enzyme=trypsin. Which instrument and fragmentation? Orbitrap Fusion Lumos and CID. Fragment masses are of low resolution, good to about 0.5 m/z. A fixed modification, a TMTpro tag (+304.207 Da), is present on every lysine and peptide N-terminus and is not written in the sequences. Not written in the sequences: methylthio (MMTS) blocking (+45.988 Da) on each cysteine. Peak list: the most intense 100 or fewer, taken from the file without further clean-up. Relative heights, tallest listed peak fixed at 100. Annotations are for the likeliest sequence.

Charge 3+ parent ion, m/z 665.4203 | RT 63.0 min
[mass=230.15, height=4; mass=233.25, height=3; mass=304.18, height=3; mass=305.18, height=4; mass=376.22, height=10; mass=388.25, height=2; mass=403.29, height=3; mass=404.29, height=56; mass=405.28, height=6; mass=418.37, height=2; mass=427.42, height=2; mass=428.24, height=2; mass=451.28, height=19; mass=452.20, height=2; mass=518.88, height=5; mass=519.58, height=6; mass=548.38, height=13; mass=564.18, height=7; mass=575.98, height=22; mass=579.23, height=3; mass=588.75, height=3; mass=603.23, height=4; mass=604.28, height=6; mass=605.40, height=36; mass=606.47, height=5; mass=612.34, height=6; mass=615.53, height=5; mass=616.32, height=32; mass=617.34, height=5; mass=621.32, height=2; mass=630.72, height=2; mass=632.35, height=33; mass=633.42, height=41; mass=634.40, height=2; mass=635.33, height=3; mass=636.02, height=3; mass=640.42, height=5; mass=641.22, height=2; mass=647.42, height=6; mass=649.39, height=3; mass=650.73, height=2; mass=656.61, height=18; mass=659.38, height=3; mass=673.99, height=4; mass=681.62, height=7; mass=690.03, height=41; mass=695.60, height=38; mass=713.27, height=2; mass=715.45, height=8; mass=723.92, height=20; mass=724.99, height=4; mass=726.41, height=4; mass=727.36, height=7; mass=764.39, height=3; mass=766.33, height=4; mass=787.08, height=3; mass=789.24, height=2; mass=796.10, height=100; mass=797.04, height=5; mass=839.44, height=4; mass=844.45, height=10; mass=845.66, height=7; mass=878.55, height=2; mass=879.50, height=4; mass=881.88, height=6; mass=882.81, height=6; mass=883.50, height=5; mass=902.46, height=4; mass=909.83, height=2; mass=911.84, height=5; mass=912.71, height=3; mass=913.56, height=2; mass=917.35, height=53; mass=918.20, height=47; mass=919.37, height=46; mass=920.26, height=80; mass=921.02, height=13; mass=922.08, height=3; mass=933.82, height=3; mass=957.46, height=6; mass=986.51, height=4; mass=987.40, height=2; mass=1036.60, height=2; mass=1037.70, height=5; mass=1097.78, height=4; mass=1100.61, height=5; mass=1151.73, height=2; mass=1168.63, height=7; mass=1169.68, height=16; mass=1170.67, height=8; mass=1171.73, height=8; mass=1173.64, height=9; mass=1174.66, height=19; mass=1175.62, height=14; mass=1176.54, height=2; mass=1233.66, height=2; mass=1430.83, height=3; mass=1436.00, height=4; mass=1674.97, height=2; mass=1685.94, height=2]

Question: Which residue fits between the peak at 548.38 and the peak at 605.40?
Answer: The residue mass of glycine (G) is 57.02, which matches the gap of 57.02.

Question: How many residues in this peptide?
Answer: Number of residues: 10.

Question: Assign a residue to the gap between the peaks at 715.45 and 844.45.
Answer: Taking the difference yields 129.00, in agreement with glutamate (E), residue mass 129.04.

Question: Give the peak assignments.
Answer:
- 376.22: a1
- 404.29: b1
- 405.28: b1 13C
- 451.28: y1
- 452.20: y1 13C
- 548.38: y2
- 575.98: y5++
- 605.40: y3
- 606.47: y3 13C
- 616.32: b3
- 617.34: b3 13C
- 640.42: y6++
- 690.03: y7++
- 695.60: b7++
- 715.45: b4
- 723.92: b8++
- 796.10: y9++
- 844.45: b5
- 957.46: b6
- 1037.70: y4

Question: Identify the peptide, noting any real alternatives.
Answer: VPDVEIKGPK - firm

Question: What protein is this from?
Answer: Neuroblast differentiation-associated protein AHNAK (AHNAK, Q09666), residues 1226 to 1235.